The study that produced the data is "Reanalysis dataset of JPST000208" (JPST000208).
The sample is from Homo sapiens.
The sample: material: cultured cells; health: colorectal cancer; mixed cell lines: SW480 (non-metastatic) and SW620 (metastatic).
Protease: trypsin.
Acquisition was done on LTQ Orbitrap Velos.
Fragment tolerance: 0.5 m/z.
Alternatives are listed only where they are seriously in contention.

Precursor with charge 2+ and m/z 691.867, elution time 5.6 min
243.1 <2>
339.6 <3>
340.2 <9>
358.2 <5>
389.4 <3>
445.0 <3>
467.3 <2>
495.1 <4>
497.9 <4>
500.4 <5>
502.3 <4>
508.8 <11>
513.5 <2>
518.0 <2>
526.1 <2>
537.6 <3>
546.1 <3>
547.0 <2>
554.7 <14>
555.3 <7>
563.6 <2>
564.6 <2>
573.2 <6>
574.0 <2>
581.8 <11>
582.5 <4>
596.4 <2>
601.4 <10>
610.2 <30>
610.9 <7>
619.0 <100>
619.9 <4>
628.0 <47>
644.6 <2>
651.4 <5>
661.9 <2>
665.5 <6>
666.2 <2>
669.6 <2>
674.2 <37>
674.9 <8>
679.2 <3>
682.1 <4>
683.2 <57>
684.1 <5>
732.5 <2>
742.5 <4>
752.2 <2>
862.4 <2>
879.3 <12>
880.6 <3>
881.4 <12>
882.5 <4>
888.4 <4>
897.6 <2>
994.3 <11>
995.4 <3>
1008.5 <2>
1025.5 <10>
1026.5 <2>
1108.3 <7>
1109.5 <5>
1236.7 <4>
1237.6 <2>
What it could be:
1. GYHHRTEINKK [90%]
2. GYHHRTELNKK [5%]
These differ only by I and L, which have the same mass.
Modified residues: none; Monoisotopic mass: 1381.7215 Da; Matched intensity: 52%; Backbone bonds with an ion: 9 of 10; Order taken from the database: G1-Y2
Fragment ions (best match): 619.0 = b10^2+, 683.2 = p-H2O^2+, 554.7 = b9^2+, 881.4 = b7, 994.3 = b8, 581.8 = y9^2+, 1025.5 = y8, 340.2 = b3-H2O, 1108.3 = b9, 358.2 = b3, 1109.5 = b9 isotope, 651.4 = b5, 882.5 = b7 isotope, 888.4 = y7, 1236.7 = b10, 502.3 = y4, 495.1 = b4, 389.4 = y3, 995.4 = b8 isotope, 732.5 = y6, 467.3 = a4, 513.5 = y8^2+, 752.2 = b6, 1237.6 = b10 isotope, 1026.5 = y8 isotope